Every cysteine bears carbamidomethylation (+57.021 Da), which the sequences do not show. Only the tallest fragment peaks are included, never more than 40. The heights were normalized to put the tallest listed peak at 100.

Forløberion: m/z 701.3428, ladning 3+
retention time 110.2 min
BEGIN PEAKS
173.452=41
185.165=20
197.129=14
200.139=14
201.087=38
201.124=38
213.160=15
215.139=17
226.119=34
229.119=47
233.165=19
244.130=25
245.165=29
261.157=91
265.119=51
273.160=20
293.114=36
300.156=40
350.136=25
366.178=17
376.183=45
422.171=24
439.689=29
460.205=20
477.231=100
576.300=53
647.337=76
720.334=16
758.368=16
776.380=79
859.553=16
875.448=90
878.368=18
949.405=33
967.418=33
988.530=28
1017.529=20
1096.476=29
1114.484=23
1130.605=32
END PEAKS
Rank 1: YEGYGPAGTAFIVEAVTDNK
Confidence: 99%
Next best: none found
Mods: none
Chemical formula: C95H140N22O32
Error: +2.9 ppm
Explained intensity: 78%
Bonds covered: 11 of 19
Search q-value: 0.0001
Organism: Fusobacterium nucleatum
Neutral mass: 2101.007 Da
Assignments:
185.165,internal-IV-CO
201.087,internal-EA
201.124,internal-VT
213.160,internal-IV
226.119,internal-GPA
229.119,internal-VE
244.130,y2-NH3
261.157,y2
265.119,a2
293.114,b2
300.156,internal-VEA
350.136,b3
376.183,y3
460.205,y4-NH3
477.231,y4
576.300,y5
647.337,y6
758.368,y7-H2O
776.380,y7
875.448,y8
878.368,b9-H2O
949.405,b10-H2O
967.418,b10
988.530,y9
1096.476,b11-H2O
1114.484,b11

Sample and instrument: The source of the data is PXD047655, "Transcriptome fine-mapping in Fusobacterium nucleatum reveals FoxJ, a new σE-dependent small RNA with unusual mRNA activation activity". Taxon: Fusobacterium nucleatum subsp. nucleatum ATCC 23726. Recorded for this sample: strain: ATCC 23726; material: cells; genome: NZ_CP028109.1. The digesting enzyme was trypsin. Fragmentation: HCD; instrument: Orbitrap Fusion.